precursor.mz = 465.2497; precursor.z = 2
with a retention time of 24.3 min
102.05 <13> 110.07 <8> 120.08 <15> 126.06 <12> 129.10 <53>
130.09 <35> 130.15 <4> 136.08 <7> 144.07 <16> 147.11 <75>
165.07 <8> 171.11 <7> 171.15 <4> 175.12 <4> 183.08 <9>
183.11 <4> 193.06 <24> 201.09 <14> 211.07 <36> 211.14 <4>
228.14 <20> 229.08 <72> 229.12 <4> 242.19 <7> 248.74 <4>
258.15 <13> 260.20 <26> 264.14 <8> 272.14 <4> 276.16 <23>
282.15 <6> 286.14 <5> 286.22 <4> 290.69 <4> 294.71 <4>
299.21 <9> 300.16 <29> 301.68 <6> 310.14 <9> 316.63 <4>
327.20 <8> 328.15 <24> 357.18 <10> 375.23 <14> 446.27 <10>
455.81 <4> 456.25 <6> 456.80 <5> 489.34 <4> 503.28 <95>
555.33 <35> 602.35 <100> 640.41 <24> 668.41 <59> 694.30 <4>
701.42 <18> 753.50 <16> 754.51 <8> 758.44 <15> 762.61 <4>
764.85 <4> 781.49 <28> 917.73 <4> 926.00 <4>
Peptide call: [+42.0106]-EGVVGAVEK
Probability: 99%
Formula: C40H68N10O15
Error: -1.8 ppm
Backbone bonds with an ion: 8 of 8
Protein match: Gamma-synuclein (SNCG, O76070)
Position in protein: 13-21
Taxon: Homo sapiens
Identified fragments:
147.11  y1
276.16  y2
375.23  y3
446.27  y4
503.28  y5
602.35  y6
301.68  y6(2+)
701.42  y7
758.44  y8
229.08  b2
328.15  b3
129.10  y1-H2O
130.09  y1-NH3
258.15  y2-H2O
211.07  b2-H2O
310.14  b3-H2O
144.07  a1
201.09  a2
300.16  a3
456.25  prec-H2O(2+)
171.11  internal AV
228.14  internal VGA
229.12  internal VE
327.20  internal VVGA
357.18  internal GAVE
102.05  imm E

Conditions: This sample is of Homo sapiens origin. Enzyme used for proteolysis: trypsin. Which fragmentation method? HCD.